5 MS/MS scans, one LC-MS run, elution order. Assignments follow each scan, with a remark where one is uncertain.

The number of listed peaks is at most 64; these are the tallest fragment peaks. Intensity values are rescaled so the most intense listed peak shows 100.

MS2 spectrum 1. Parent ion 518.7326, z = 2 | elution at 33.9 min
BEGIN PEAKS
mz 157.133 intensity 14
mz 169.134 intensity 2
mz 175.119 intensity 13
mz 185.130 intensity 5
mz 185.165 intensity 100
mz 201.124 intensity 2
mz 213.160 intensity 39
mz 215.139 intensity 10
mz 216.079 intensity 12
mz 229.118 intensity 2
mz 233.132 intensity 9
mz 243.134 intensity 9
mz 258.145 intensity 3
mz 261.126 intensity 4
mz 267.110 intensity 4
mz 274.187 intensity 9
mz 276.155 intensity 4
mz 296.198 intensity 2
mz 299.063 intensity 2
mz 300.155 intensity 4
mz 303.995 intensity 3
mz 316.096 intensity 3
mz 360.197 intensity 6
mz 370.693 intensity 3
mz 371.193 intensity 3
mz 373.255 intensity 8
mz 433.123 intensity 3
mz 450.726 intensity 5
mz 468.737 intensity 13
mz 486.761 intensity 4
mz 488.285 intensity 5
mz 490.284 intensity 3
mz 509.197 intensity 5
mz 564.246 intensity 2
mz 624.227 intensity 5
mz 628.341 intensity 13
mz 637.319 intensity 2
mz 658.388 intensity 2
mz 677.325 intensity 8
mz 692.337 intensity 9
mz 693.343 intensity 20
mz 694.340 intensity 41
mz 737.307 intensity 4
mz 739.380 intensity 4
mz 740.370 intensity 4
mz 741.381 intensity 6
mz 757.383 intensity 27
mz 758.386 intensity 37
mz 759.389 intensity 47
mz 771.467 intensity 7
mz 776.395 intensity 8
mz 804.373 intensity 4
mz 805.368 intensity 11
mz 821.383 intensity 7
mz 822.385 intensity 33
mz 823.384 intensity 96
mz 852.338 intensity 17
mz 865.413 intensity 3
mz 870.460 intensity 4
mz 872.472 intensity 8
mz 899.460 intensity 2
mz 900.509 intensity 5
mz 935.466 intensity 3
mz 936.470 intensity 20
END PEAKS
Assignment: ALDLDSN[Deamidated]C[Carbamidomethyl]K
Estimated probability: 30%
Assigned peaks:
BEGIN PEAKS
mz 157.133 intensity 14 = a2
mz 169.134 intensity 2 = n/a
mz 175.119 intensity 13 = n/a
mz 185.130 intensity 5 = b2
mz 185.165 intensity 100 = n/a
mz 201.124 intensity 2 = n/a
mz 213.160 intensity 39 = n/a
mz 215.139 intensity 10 = n/a
mz 216.079 intensity 12 = n/a
mz 229.118 intensity 2 = n/a
mz 233.132 intensity 9 = n/a
mz 243.134 intensity 9 = n/a
mz 258.145 intensity 3 = n/a
mz 261.126 intensity 4 = n/a
mz 267.110 intensity 4 = n/a
mz 274.187 intensity 9 = n/a
mz 276.155 intensity 4 = n/a
mz 296.198 intensity 2 = n/a
mz 299.063 intensity 2 = n/a
mz 300.155 intensity 4 = b3
mz 303.995 intensity 3 = n/a
mz 316.096 intensity 3 = n/a
mz 360.197 intensity 6 = n/a
mz 370.693 intensity 3 = n/a
mz 371.193 intensity 3 = n/a
mz 373.255 intensity 8 = n/a
mz 433.123 intensity 3 = n/a
mz 450.726 intensity 5 = n/a
mz 468.737 intensity 13 = n/a
mz 486.761 intensity 4 = n/a
mz 488.285 intensity 5 = n/a
mz 490.284 intensity 3 = n/a
mz 509.197 intensity 5 = y4
mz 564.246 intensity 2 = n/a
mz 624.227 intensity 5 = y5
mz 628.341 intensity 13 = n/a
mz 637.319 intensity 2 = n/a
mz 658.388 intensity 2 = n/a
mz 677.325 intensity 8 = n/a
mz 692.337 intensity 9 = n/a
mz 693.343 intensity 20 = n/a
mz 694.340 intensity 41 = n/a
mz 737.307 intensity 4 = y6
mz 739.380 intensity 4 = n/a
mz 740.370 intensity 4 = n/a
mz 741.381 intensity 6 = n/a
mz 757.383 intensity 27 = n/a
mz 758.386 intensity 37 = n/a
mz 759.389 intensity 47 = n/a
mz 771.467 intensity 7 = n/a
mz 776.395 intensity 8 = n/a
mz 804.373 intensity 4 = n/a
mz 805.368 intensity 11 = n/a
mz 821.383 intensity 7 = n/a
mz 822.385 intensity 33 = n/a
mz 823.384 intensity 96 = n/a
mz 852.338 intensity 17 = y7
mz 865.413 intensity 3 = n/a
mz 870.460 intensity 4 = n/a
mz 872.472 intensity 8 = n/a
mz 899.460 intensity 2 = n/a
mz 900.509 intensity 5 = n/a
mz 935.466 intensity 3 = n/a
mz 936.470 intensity 20 = n/a
END PEAKS

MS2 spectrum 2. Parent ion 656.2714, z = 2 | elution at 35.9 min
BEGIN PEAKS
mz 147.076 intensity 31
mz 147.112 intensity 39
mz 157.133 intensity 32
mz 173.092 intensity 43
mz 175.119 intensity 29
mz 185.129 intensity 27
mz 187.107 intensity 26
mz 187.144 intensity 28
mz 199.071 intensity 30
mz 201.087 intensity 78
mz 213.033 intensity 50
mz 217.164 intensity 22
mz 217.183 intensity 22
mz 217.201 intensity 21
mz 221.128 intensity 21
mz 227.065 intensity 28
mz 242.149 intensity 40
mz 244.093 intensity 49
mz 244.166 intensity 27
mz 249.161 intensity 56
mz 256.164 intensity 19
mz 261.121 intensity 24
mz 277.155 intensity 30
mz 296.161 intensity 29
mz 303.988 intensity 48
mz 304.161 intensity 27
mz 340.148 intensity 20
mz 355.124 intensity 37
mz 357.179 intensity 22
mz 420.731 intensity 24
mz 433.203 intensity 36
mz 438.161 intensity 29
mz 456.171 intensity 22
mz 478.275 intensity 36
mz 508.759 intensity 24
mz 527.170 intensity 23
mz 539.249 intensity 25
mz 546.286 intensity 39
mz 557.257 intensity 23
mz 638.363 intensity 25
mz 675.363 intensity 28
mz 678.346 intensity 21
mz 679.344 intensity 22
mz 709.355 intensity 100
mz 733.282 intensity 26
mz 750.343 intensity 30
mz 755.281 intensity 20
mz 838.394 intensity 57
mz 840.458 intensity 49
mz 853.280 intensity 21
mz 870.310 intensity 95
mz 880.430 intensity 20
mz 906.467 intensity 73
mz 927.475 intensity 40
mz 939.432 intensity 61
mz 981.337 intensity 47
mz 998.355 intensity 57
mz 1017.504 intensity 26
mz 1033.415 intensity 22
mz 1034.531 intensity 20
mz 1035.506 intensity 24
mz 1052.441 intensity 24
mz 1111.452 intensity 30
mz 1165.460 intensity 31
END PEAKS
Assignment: EALQDVEDENQ + a sodium ion in place of a proton (+21.982 Da) (site open)
Estimated probability: 90%
Assigned peaks:
BEGIN PEAKS
mz 147.076 intensity 31 = y1
mz 147.112 intensity 39 = n/a
mz 157.133 intensity 32 = n/a
mz 173.092 intensity 43 = a2
mz 175.119 intensity 29 = n/a
mz 185.129 intensity 27 = n/a
mz 187.107 intensity 26 = n/a
mz 187.144 intensity 28 = n/a
mz 199.071 intensity 30 = n/a
mz 201.087 intensity 78 = b2
mz 213.033 intensity 50 = n/a
mz 217.164 intensity 22 = n/a
mz 217.183 intensity 22 = n/a
mz 217.201 intensity 21 = n/a
mz 221.128 intensity 21 = n/a
mz 227.065 intensity 28 = n/a
mz 242.149 intensity 40 = n/a
mz 244.093 intensity 49 = y2-NH3
mz 244.166 intensity 27 = n/a
mz 249.161 intensity 56 = n/a
mz 256.164 intensity 19 = n/a
mz 261.121 intensity 24 = y2
mz 277.155 intensity 30 = n/a
mz 296.161 intensity 29 = b3-H2O
mz 303.988 intensity 48 = n/a
mz 304.161 intensity 27 = n/a
mz 340.148 intensity 20 = n/a
mz 355.124 intensity 37 = n/a
mz 357.179 intensity 22 = internal-LQD
mz 420.731 intensity 24 = n/a
mz 433.203 intensity 36 = n/a
mz 438.161 intensity 29 = n/a
mz 456.171 intensity 22 = n/a
mz 478.275 intensity 36 = n/a
mz 508.759 intensity 24 = n/a
mz 527.170 intensity 23 = y4
mz 539.249 intensity 25 = b5-H2O
mz 546.286 intensity 39 = n/a
mz 557.257 intensity 23 = b5
mz 638.363 intensity 25 = n/a
mz 675.363 intensity 28 = n/a
mz 678.346 intensity 21 = n/a
mz 679.344 intensity 22 = n/a
mz 709.355 intensity 100 = n/a
mz 733.282 intensity 26 = n/a
mz 750.343 intensity 30 = n/a
mz 755.281 intensity 20 = y6
mz 838.394 intensity 57 = n/a
mz 840.458 intensity 49 = n/a
mz 853.280 intensity 21 = y7-NH3
mz 870.310 intensity 95 = y7
mz 880.430 intensity 20 = n/a
mz 906.467 intensity 73 = n/a
mz 927.475 intensity 40 = n/a
mz 939.432 intensity 61 = n/a
mz 981.337 intensity 47 = y8-NH3
mz 998.355 intensity 57 = n/a
mz 1017.504 intensity 26 = n/a
mz 1033.415 intensity 22 = b9-H2O
mz 1034.531 intensity 20 = n/a
mz 1035.506 intensity 24 = n/a
mz 1052.441 intensity 24 = n/a
mz 1111.452 intensity 30 = y9
mz 1165.460 intensity 31 = b10
END PEAKS

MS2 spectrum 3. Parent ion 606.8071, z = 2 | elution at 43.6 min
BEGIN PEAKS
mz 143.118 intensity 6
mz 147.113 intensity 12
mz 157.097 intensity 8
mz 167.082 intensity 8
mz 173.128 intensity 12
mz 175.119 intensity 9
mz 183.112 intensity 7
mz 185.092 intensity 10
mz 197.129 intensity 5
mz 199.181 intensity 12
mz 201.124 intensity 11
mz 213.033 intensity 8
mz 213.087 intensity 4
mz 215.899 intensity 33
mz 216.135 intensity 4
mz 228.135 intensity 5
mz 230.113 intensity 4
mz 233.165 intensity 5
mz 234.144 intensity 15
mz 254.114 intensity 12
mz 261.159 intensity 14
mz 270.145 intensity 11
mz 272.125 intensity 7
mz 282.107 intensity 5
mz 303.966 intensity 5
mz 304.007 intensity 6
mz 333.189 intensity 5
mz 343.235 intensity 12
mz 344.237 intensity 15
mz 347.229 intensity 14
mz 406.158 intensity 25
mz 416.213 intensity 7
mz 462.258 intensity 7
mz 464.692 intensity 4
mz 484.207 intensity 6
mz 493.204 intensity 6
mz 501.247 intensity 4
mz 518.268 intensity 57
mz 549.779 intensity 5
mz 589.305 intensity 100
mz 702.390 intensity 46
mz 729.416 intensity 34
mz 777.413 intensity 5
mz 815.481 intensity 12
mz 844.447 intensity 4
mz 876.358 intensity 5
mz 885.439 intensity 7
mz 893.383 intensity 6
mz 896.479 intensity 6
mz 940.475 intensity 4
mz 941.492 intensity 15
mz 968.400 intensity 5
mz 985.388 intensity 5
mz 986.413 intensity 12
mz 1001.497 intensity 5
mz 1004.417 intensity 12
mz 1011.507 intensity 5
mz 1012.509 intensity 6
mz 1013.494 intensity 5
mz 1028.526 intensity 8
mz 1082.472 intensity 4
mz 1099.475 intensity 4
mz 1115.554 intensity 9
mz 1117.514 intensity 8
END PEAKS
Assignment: PSSPDPGILSDK
Estimated probability: 98%
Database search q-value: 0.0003
Assigned peaks:
BEGIN PEAKS
mz 143.118 intensity 6 = n/a
mz 147.113 intensity 12 = y1
mz 157.097 intensity 8 = a2
mz 167.082 intensity 8 = b2-H2O
mz 173.128 intensity 12 = n/a
mz 175.119 intensity 9 = n/a
mz 183.112 intensity 7 = n/a
mz 185.092 intensity 10 = b2
mz 197.129 intensity 5 = n/a
mz 199.181 intensity 12 = n/a
mz 201.124 intensity 11 = n/a
mz 213.033 intensity 8 = n/a
mz 213.087 intensity 4 = n/a
mz 215.899 intensity 33 = n/a
mz 216.135 intensity 4 = n/a
mz 228.135 intensity 5 = n/a
mz 230.113 intensity 4 = n/a
mz 233.165 intensity 5 = n/a
mz 234.144 intensity 15 = n/a
mz 254.114 intensity 12 = b3-H2O
mz 261.159 intensity 14 = n/a
mz 270.145 intensity 11 = n/a
mz 272.125 intensity 7 = b3
mz 282.107 intensity 5 = n/a
mz 303.966 intensity 5 = n/a
mz 304.007 intensity 6 = n/a
mz 333.189 intensity 5 = n/a
mz 343.235 intensity 12 = n/a
mz 344.237 intensity 15 = n/a
mz 347.229 intensity 14 = n/a
mz 406.158 intensity 25 = n/a
mz 416.213 intensity 7 = n/a
mz 462.258 intensity 7 = y4
mz 464.692 intensity 4 = n/a
mz 484.207 intensity 6 = b5
mz 493.204 intensity 6 = n/a
mz 501.247 intensity 4 = n/a
mz 518.268 intensity 57 = n/a
mz 549.779 intensity 5 = y11-NH3++
mz 589.305 intensity 100 = n/a
mz 702.390 intensity 46 = n/a
mz 729.416 intensity 34 = y7
mz 777.413 intensity 5 = n/a
mz 815.481 intensity 12 = n/a
mz 844.447 intensity 4 = y8
mz 876.358 intensity 5 = n/a
mz 885.439 intensity 7 = n/a
mz 893.383 intensity 6 = n/a
mz 896.479 intensity 6 = n/a
mz 940.475 intensity 4 = n/a
mz 941.492 intensity 15 = y9
mz 968.400 intensity 5 = n/a
mz 985.388 intensity 5 = n/a
mz 986.413 intensity 12 = n/a
mz 1001.497 intensity 5 = n/a
mz 1004.417 intensity 12 = n/a
mz 1011.507 intensity 5 = y10-NH3
mz 1012.509 intensity 6 = n/a
mz 1013.494 intensity 5 = n/a
mz 1028.526 intensity 8 = y10
mz 1082.472 intensity 4 = n/a
mz 1099.475 intensity 4 = n/a
mz 1115.554 intensity 9 = y11
mz 1117.514 intensity 8 = n/a
END PEAKS

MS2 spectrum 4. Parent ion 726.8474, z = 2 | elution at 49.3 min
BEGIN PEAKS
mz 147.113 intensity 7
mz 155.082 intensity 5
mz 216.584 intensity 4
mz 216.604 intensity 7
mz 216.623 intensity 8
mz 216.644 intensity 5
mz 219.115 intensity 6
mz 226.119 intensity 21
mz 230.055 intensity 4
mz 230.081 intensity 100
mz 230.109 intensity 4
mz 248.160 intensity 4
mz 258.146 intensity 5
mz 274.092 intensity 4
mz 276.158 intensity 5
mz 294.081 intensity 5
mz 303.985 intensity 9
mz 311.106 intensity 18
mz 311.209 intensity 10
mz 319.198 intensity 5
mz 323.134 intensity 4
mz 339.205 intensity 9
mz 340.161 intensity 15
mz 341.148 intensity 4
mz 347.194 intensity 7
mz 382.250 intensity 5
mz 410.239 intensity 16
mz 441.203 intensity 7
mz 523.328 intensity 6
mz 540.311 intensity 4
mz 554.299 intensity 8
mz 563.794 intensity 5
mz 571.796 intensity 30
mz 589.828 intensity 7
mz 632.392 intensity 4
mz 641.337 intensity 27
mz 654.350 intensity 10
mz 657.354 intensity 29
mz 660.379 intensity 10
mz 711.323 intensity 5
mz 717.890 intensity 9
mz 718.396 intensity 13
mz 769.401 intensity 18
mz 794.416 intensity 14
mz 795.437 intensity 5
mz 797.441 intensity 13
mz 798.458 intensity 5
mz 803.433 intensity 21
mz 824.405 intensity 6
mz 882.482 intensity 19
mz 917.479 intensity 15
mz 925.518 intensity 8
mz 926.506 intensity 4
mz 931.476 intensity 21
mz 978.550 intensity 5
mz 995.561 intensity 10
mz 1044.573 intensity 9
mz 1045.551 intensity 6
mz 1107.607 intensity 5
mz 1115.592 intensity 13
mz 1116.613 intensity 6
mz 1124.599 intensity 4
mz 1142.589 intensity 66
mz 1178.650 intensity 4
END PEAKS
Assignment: not identified

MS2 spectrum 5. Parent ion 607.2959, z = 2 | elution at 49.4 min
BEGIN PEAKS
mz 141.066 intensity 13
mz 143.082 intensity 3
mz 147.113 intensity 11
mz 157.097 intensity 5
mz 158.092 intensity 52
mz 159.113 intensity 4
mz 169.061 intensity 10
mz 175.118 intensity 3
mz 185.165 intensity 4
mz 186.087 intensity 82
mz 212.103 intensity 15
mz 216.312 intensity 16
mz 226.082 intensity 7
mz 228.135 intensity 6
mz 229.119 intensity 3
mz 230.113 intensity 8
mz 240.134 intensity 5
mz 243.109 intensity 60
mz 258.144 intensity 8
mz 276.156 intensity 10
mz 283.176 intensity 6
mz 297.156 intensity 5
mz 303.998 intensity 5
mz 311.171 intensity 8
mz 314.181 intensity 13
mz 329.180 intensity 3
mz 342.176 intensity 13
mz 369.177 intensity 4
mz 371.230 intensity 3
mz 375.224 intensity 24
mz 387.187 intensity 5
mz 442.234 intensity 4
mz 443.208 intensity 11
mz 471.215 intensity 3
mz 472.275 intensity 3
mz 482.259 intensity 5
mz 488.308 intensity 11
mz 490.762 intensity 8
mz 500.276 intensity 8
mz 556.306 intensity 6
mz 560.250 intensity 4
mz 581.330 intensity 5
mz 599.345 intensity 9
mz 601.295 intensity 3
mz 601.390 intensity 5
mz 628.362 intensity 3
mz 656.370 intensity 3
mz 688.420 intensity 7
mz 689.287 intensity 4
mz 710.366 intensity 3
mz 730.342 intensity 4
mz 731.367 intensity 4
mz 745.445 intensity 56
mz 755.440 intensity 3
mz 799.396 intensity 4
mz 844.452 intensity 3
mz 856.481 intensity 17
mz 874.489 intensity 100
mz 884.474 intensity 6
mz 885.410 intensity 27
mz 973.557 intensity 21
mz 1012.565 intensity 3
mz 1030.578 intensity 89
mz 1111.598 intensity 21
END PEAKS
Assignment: AASVPVEFQEH
Estimated probability: 60%
Assigned peaks:
BEGIN PEAKS
mz 141.066 intensity 13 = n/a
mz 143.082 intensity 3 = b2
mz 147.113 intensity 11 = n/a
mz 157.097 intensity 5 = n/a
mz 158.092 intensity 52 = n/a
mz 159.113 intensity 4 = n/a
mz 169.061 intensity 10 = n/a
mz 175.118 intensity 3 = n/a
mz 185.165 intensity 4 = n/a
mz 186.087 intensity 82 = n/a
mz 212.103 intensity 15 = b3-H2O
mz 216.312 intensity 16 = n/a
mz 226.082 intensity 7 = n/a
mz 228.135 intensity 6 = n/a
mz 229.119 intensity 3 = n/a
mz 230.113 intensity 8 = b3
mz 240.134 intensity 5 = n/a
mz 243.109 intensity 60 = n/a
mz 258.144 intensity 8 = n/a
mz 276.156 intensity 10 = n/a
mz 283.176 intensity 6 = n/a
mz 297.156 intensity 5 = n/a
mz 303.998 intensity 5 = n/a
mz 311.171 intensity 8 = b4-H2O
mz 314.181 intensity 13 = n/a
mz 329.180 intensity 3 = b4
mz 342.176 intensity 13 = n/a
mz 369.177 intensity 4 = n/a
mz 371.230 intensity 3 = n/a
mz 375.224 intensity 24 = n/a
mz 387.187 intensity 5 = n/a
mz 442.234 intensity 4 = n/a
mz 443.208 intensity 11 = y7++
mz 471.215 intensity 3 = n/a
mz 472.275 intensity 3 = n/a
mz 482.259 intensity 5 = n/a
mz 488.308 intensity 11 = n/a
mz 490.762 intensity 8 = n/a
mz 500.276 intensity 8 = n/a
mz 556.306 intensity 6 = n/a
mz 560.250 intensity 4 = y4
mz 581.330 intensity 5 = n/a
mz 599.345 intensity 9 = n/a
mz 601.295 intensity 3 = n/a
mz 601.390 intensity 5 = n/a
mz 628.362 intensity 3 = n/a
mz 656.370 intensity 3 = n/a
mz 688.420 intensity 7 = n/a
mz 689.287 intensity 4 = y5
mz 710.366 intensity 3 = n/a
mz 730.342 intensity 4 = n/a
mz 731.367 intensity 4 = n/a
mz 745.445 intensity 56 = n/a
mz 755.440 intensity 3 = n/a
mz 799.396 intensity 4 = n/a
mz 844.452 intensity 3 = n/a
mz 856.481 intensity 17 = n/a
mz 874.489 intensity 100 = n/a
mz 884.474 intensity 6 = n/a
mz 885.410 intensity 27 = y7
mz 973.557 intensity 21 = n/a
mz 1012.565 intensity 3 = n/a
mz 1030.578 intensity 89 = n/a
mz 1111.598 intensity 21 = n/a
END PEAKS

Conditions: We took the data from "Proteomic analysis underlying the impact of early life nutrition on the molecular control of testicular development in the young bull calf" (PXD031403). The sample derives from Bos taurus. Holstein bull calves were fed a high or moderate plane of nutrition for the first 12 weeks of life. Testes parenchyma proteomes were compared to see how early life nutrition affects testicular development. Sample details: material: testes parenchyma. Proteolysis: trypsin. Mass spectrometer Q Exactive, fragmentation HCD.